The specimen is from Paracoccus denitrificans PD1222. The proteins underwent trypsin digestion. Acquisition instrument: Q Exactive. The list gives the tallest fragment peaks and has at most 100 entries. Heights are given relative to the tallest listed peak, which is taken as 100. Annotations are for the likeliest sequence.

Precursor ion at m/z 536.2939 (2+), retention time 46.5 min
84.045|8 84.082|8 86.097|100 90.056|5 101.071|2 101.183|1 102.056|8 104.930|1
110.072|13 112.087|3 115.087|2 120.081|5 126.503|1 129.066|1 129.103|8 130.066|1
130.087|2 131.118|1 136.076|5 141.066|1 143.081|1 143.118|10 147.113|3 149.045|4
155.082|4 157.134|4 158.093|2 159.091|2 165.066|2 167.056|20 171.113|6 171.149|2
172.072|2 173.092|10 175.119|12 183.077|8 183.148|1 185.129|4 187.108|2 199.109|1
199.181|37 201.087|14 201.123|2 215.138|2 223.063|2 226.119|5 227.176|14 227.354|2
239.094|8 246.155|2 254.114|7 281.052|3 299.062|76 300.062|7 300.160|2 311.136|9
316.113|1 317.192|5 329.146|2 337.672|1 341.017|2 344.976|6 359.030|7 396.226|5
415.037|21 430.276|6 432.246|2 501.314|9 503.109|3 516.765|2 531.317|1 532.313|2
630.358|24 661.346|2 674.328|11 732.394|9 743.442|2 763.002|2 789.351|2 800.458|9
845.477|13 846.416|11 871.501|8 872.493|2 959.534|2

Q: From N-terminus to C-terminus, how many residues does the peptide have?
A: Length: 11 residues.

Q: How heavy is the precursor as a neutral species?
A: M = (m/z − 1.00728) × 2 = 1070.573 Da.

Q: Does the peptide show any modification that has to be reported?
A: No reportable modification.

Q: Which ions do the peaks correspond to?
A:
175.119  y1 +R
246.155  y2 +A
317.192  y3 +A
430.276  y4 +L
501.314  y5 +A
630.358  y6 +E
743.442  y7 +I
800.458  y8 +G
871.501  y9 +A
201.087  b2 +EA
329.146  b4 +AG
158.093  y1-NH3
183.077  b2-H2O
254.114  b3-H2O
311.136  b4-H2O
102.056  a1
173.092  a2
84.045  imm(E-H2O)
86.097  imm(L/I)
112.087  imm(R-NH3)

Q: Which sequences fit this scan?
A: EAAGIEALAAR 90%

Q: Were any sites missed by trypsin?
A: None present.

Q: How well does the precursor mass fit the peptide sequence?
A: The calculated m/z is 536.2933, so the error is +1.1 ppm.

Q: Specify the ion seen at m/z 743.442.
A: Ion: y7. m/z: 743.442. Corresponds to the last 7 residues (IEALAAR), charge 1+.

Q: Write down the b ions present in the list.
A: b2 and b4.